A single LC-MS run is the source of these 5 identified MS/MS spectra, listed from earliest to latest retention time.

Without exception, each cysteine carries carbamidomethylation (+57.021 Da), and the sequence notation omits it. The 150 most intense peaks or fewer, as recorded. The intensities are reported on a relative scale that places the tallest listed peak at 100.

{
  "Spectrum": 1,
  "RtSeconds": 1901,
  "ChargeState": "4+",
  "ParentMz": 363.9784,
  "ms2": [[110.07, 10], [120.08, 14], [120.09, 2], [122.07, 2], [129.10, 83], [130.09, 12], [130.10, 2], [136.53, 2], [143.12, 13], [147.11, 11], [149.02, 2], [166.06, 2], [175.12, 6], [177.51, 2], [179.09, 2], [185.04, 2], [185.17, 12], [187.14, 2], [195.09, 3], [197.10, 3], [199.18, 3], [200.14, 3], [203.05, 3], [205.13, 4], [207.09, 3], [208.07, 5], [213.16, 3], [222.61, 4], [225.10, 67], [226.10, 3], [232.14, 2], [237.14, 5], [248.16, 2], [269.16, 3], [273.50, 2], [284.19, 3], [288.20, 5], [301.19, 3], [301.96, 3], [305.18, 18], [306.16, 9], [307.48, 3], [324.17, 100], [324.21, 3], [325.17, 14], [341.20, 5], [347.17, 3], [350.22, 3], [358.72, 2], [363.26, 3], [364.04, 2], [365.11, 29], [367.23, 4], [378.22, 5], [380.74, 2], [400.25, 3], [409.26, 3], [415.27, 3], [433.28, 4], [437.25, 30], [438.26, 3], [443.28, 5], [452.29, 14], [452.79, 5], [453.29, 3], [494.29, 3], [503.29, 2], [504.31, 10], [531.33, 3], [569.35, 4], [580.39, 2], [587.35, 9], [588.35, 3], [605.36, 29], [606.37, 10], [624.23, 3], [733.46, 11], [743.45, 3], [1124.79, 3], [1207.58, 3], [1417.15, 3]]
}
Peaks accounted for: y1 147.11, y2 248.16, y3 305.18, y4 433.28, y5 504.31, y6 605.36, y7 733.46, y7++ 367.23, y9++ 452.29, b2 225.10, b3 324.17, b4 437.25, y1-H2O 129.10, y1-NH3 130.09, y4-H2O 415.27, y6-H2O 587.35, y7-NH3++ 358.72, y9-H2O++ 443.28, b2-H2O 207.09, b3-H2O 306.16, a2 197.10, a4 409.26, int. VI-CO 185.17, int. AK 200.14, int. VI 213.16, int. HV 237.14, int. KTA 301.19, int. HVI 350.22, int. GLKT 400.25, imm H 110.07, b2 13C 226.10, b3 13C 325.17, b4 13C 438.26, y9++ 13C 452.79, y9++ 13C2 453.29, y6 13C 606.37
Rank 1: SHVIIGLKTAKGTK, secure
Theoretical neutral mass: 1451.8824 Da | Backbone bonds with an ion: 11 of 13

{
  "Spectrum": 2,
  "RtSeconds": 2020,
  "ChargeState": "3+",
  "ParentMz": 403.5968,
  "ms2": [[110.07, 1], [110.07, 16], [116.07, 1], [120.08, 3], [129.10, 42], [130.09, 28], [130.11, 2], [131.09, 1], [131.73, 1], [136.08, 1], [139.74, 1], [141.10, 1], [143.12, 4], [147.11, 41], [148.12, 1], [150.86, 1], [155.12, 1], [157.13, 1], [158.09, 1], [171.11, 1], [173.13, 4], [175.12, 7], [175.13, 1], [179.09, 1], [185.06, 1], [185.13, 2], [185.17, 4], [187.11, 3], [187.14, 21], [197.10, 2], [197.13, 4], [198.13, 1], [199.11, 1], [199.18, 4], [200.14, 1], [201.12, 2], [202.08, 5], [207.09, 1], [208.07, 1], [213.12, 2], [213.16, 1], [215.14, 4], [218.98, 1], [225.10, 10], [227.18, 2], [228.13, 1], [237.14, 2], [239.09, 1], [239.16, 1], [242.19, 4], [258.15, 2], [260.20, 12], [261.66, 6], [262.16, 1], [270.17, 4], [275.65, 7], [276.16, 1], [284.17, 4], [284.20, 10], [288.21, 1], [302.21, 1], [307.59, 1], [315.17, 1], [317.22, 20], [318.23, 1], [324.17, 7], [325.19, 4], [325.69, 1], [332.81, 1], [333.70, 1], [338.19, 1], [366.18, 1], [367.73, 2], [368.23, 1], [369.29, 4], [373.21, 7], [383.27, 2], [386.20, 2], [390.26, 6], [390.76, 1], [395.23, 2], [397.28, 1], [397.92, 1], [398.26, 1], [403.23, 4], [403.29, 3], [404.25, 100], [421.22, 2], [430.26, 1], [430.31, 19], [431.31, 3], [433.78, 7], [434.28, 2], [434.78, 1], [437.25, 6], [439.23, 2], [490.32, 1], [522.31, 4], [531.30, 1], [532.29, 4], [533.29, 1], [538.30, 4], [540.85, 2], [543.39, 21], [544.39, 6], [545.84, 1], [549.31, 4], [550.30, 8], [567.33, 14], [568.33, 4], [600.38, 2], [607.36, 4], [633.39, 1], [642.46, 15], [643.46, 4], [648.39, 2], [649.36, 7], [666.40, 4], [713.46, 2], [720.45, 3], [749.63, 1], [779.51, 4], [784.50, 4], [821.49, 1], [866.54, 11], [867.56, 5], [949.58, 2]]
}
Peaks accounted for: y1 147.11, y2 260.20, y3 317.22, y4 430.31, y5 543.39, y6 642.46, y7 779.51, y7++ 390.26, y8 866.54, y8++ 433.78, y9++ 490.32, y10++ 540.85, b5 567.33, b5++ 284.17, b6 666.40, b6++ 333.70, b9 949.58, y1-H2O 129.10, y1-NH3 130.09, y2-H2O 242.19, b2-NH3 213.12, b5-H2O 549.31, b5-NH3 550.30, b5-NH3++ 275.65, b6-H2O 648.39, b6-NH3 649.36, b6-NH3++ 325.19, parent-NH3+++ 397.92, int. IG-CO 143.12, int. IG 171.11, int. IS-CO 173.13, int. VI-CO 185.17, int. TI-CO 187.14, int. SH-CO 197.10, int. TI-H2O 197.13, int. II-CO 199.18, int. IS 201.12, int. SH-H2O 207.09, int. VI 213.16, int. TI 215.14, int. SH 225.10, int. II 227.18, int. HV 237.14, int. IIG 284.20, int. SHV 324.17, int. ISH 338.19, int. VIIG 383.27, int. IIGL 397.28, int. ISHV 437.25, int. TISH 439.23, imm H 110.07, y1-H2O 13C 130.11, y1-NH3 13C 131.09, y1 13C 148.12, int. TI-H2O 13C 198.13, b5-NH3++ 13C 276.16, y3 13C 318.23, b6-NH3++ 13C 325.69, y7++ 13C 390.76, parent-NH3+++ 13C 398.26, y4 13C 431.31, y8++ 13C 434.28, y8++ 13C2 434.78, y5 13C 544.39, b5 13C 568.33, y6 13C 643.46
Rank 1: KTISHVIIGLK, secure
Theoretical neutral mass: 1207.7652 Da | Backbone bonds with an ion: 10 of 10

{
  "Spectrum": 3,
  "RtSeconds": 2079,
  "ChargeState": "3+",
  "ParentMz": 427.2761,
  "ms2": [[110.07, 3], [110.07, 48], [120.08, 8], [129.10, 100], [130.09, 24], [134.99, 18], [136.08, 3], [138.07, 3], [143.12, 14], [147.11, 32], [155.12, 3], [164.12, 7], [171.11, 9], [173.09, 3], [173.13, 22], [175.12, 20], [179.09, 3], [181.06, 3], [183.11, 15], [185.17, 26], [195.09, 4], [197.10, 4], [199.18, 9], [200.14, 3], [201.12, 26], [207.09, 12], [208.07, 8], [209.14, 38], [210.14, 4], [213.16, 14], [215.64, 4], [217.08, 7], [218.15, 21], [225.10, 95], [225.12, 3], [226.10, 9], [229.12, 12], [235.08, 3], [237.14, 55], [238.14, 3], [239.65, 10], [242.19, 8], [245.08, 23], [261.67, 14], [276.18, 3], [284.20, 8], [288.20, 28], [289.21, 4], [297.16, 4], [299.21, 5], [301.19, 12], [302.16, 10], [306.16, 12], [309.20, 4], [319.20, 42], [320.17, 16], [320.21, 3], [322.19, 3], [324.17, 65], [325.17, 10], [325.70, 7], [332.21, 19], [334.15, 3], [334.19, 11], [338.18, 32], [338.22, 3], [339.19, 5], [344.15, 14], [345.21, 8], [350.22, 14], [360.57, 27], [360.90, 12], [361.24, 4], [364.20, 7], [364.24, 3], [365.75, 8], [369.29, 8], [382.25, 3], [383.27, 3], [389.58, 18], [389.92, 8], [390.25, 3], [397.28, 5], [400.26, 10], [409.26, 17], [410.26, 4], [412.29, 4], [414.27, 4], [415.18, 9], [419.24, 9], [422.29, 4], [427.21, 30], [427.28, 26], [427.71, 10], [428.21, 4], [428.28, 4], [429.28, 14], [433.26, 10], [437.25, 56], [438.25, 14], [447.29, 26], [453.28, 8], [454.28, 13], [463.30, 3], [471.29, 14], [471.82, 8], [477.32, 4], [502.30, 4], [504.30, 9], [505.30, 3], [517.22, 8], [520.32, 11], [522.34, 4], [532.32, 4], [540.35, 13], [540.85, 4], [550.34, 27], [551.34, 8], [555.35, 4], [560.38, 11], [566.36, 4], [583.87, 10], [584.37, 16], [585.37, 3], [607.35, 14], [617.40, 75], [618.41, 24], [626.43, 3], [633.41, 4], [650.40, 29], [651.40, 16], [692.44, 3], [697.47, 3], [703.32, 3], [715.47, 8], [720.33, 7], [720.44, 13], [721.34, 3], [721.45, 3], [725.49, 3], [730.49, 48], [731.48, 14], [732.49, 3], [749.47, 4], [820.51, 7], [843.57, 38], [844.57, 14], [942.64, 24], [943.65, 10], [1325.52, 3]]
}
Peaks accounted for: y1 147.11, y2 218.15, y3 319.20, y4 447.29, y5 560.38, y6 617.40, y6++ 309.20, y7 730.49, y7++ 365.75, y8 843.57, y8++ 422.29, y9 942.64, y9++ 471.82, y10++ 540.35, y10+++ 360.57, y11++ 583.87, y11+++ 389.58, b2 201.12, b3 338.18, b4 437.25, b5 550.34, b7 720.44, y1-H2O 129.10, y1-NH3 130.09, y2-H2O 200.14, y3-H2O 301.19, y4-H2O 429.28, y4-NH3++ 215.64, b2-H2O 183.11, b3-H2O 320.17, b4-H2O 419.24, b5-H2O 532.32, a2 173.13, a4 409.26, a5 522.34, a7 692.44, int. IG-CO 143.12, int. IG 171.11, int. TA 173.09, int. VI-CO 185.17, int. SH-CO 197.10, int. SH-H2O 207.09, int. HV-CO 209.14, int. VI 213.16, int. SH 225.10, int. HV 237.14, int. LK 242.19, int. IIG 284.20, int. GLK 299.21, int. SHV-H2O 306.16, int. SHV 324.17, int. HVI 350.22, int. VIIG 383.27, int. IIGL 397.28, int. GLKT 400.26, int. IGLK 412.29, int. LKTA 414.27, int. HVII 463.30, imm H 110.07, int. HV-CO 13C 210.14, int. SH 13C 226.10, int. HV 13C 238.14, y3 13C 320.21, int. SHV 13C 325.17, b3 13C 339.19, y10+++ 13C 360.90, y10+++ 13C2 361.24, y11+++ 13C 389.92, y11+++ 13C2 390.25, b4 13C 438.25, y10++ 13C 540.85, b5 13C 551.34, y6 13C 618.41, y8 13C 844.57, y9 13C 943.65
Rank 1: ISHVIIGLKTAK, secure
Theoretical neutral mass: 1278.8024 Da | Backbone bonds with an ion: 11 of 11

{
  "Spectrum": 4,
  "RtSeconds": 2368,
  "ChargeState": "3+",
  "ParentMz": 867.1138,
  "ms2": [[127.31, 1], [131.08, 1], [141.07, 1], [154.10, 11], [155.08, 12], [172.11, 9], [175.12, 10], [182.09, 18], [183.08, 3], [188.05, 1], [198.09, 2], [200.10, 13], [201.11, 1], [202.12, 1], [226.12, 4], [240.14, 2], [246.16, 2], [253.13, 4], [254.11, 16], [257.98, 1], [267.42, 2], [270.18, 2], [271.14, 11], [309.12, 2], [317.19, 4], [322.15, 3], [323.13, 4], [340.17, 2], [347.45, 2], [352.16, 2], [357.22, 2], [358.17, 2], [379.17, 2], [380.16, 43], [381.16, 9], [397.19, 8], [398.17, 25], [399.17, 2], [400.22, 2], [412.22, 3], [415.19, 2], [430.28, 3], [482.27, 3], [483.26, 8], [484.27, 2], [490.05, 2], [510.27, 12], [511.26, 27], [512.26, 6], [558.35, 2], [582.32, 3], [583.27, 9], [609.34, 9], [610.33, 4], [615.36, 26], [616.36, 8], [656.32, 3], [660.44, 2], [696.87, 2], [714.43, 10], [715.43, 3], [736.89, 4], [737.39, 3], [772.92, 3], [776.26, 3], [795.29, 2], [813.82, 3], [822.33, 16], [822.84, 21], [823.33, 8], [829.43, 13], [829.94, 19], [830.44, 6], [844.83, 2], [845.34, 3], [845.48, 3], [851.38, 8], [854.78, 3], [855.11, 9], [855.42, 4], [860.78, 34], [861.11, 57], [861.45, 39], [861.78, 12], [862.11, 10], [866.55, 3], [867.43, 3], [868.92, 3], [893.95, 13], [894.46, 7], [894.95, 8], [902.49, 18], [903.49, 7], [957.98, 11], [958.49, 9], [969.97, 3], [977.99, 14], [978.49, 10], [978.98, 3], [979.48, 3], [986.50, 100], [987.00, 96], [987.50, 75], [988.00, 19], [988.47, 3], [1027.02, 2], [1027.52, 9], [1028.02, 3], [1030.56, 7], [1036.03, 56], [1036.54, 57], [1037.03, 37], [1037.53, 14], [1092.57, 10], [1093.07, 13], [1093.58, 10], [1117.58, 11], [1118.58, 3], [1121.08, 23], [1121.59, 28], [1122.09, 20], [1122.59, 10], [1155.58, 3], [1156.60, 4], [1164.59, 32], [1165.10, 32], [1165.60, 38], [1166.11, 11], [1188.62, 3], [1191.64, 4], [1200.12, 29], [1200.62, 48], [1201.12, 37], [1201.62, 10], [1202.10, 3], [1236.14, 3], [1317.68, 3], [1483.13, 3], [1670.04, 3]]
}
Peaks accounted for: y12 1317.68, y14++ 772.92, y15++ 829.94, y23++ 1200.62, y24++ 1236.14, b2 200.10, b3 271.14, b4 358.17, b5 415.19, y18-H2O++ 977.99, y19-H2O++ 1027.52, y22-NH3++ 1156.60, y23-H2O++ 1191.64, b2-H2O 182.09, b2-NH3 183.08, b3-H2O 253.13, b3-NH3 254.11, b4-H2O 340.17, b5-H2O 397.19, b5-NH3 398.17, b6-H2O 510.27, b6-NH3 511.26, b7-H2O 609.34, b7-NH3 610.33, a2 172.11, b2 13C 201.11, b5-NH3 13C 399.17, b6-NH3 13C 512.26, y15++ 13C 830.44, y18-H2O++ 13C 978.49, y19-H2O++ 13C 1028.02, y23++ 13C 1201.12, y23++ 13C2 1201.62
Rank 1: QAASGLVGQENAREACGVIVELIKS, probable
Theoretical neutral mass: 2598.3435 Da | Backbone bonds with an ion: 8 of 24

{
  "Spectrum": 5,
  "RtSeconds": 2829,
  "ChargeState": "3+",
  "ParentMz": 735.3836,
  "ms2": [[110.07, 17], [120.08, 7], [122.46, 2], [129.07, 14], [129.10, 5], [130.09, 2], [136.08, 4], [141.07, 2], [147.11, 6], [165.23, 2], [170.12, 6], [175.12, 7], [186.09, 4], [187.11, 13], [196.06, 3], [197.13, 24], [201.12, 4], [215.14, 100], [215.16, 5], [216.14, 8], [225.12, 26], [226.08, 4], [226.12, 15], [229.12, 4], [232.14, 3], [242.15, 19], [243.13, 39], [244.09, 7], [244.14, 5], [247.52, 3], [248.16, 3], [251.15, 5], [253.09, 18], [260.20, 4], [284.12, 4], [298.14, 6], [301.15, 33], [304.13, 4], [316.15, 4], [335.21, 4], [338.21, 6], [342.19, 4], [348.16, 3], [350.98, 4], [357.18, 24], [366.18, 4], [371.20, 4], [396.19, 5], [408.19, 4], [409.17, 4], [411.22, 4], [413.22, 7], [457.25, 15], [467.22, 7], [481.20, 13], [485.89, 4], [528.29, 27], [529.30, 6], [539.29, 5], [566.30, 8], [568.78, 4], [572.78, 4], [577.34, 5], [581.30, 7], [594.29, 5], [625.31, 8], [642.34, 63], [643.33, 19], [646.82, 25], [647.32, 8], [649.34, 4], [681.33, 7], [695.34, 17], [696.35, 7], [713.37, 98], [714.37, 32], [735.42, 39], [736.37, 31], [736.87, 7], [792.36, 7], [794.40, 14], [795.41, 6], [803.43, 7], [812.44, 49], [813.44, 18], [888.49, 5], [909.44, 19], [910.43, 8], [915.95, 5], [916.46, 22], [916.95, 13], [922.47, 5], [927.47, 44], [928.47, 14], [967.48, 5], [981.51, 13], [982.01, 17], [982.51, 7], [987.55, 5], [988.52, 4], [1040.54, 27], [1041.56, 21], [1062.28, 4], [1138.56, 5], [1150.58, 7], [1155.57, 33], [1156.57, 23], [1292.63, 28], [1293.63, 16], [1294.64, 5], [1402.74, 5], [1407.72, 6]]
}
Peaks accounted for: y3 301.15, y4 457.25, y5 528.29, y6 642.34, y7 713.37, y8 812.44, y9 927.47, y10 1040.54, y11 1155.57, y12 1292.63, y12++ 646.82, y15++ 803.43, y18++ 981.51, b2 243.13, y2-H2O 186.09, y3-NH3 284.12, y6-NH3 625.31, y9-NH3 910.43, y11-NH3 1138.56, y17-H2O++ 915.95, y17-NH3++ 916.46, b2-H2O 225.12, b3-H2O 338.21, b5-H2O 581.30, a2 215.14, int. VT 201.12, int. PQ 226.12, int. DL 229.12, int. IQ 242.15, int. QD 244.09, int. LH 251.15, int. HD 253.09, int. DVT-H2O 298.14, int. DVT 316.15, int. NAR 342.19, int. IQD 357.18, int. LHD 366.18, int. ANAR 413.22, int. HDLD 481.20, imm H 110.07, a2 13C 216.14, b2 13C 244.14, y5 13C 529.30, y6 13C 643.33, y12++ 13C 647.32, y7 13C 714.37, y8 13C 813.44, y17-NH3++ 13C 916.95, y9 13C 928.47, y18++ 13C 982.01, y18++ 13C2 982.51, y11 13C 1156.57, y12 13C 1293.63, y12 13C2 1294.64
Rank 1: EIIQDVTLHDLDVANARPQG, secure
Theoretical neutral mass: 2203.1233 Da | Backbone bonds with an ion: 12 of 19

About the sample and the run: Sample from Homo sapiens. Acquired with HCD fragmentation.